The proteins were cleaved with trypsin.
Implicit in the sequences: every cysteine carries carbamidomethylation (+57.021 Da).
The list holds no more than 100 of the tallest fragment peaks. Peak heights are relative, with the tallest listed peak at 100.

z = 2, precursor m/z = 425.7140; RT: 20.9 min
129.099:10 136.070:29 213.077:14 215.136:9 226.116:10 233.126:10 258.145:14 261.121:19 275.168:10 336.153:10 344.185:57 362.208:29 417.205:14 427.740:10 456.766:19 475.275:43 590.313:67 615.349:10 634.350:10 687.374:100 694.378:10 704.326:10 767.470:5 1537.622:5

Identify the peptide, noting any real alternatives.
YPDISQK, probability 99%

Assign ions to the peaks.
687.374 = y6; 590.313 = y5; 344.185 = y6 2+; 475.275 = y4; 362.208 = y3; 261.121 = b2; 258.145 = y2-NH3; 417.205 = p-NH3 2+; 129.099 = y1-H2O; 233.126 = a2; 275.168 = y2; 704.326 = b6

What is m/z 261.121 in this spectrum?
The signal at m/z 261.121 corresponds to b2, namely the first 2 residues (YP), charge 1+.

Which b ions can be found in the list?
b2 and b6.

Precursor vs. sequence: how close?
Theory gives m/z 425.7189; the error is then -11.5 ppm.